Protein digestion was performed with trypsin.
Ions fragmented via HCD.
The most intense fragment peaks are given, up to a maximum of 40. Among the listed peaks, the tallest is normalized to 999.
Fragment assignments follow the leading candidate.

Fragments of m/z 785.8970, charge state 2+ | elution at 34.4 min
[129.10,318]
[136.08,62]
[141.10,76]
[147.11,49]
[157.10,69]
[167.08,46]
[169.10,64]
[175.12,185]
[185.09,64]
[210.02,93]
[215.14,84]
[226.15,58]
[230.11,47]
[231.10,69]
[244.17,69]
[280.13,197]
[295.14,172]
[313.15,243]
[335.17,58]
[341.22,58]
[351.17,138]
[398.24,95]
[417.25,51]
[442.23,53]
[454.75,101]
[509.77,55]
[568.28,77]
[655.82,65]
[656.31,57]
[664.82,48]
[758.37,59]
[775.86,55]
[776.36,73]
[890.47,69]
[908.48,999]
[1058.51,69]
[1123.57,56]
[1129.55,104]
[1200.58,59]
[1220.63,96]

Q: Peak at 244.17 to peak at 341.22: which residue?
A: The two peaks differ by 97.05; this matches proline (P), residue mass 97.05.

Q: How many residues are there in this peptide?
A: 16 amino acid residues.

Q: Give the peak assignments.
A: [(129.10, "y1-H2O"), (141.10, "AP-CO internal"), (147.11, "y1"), (157.10, "PS-CO internal"), (167.08, "PS-H2O internal"), (169.10, "AP internal"), (185.09, "PS internal"), (226.15, "y2-H2O"), (244.17, "y2"), (280.13, "b3"), (295.14, "PSQ-H2O internal"), (313.15, "PSQ internal"), (341.22, "y3"), (351.17, "b4"), (398.24, "y4"), (454.75, "y9^2+"), (509.77, "y10-H2O^2+"), (568.28, "PPTSQG internal"), (890.47, "y9-H2O"), (908.48, "y9"), (1123.57, "y11"), (1220.63, "y12")]

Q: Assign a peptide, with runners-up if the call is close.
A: [Gln->pyro-Glu]-QAPAPSQPPTSQGPPK [99%]

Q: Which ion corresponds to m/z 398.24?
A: m/z 398.24, ion y4, the last 4 residues (GPPK), charge 1+.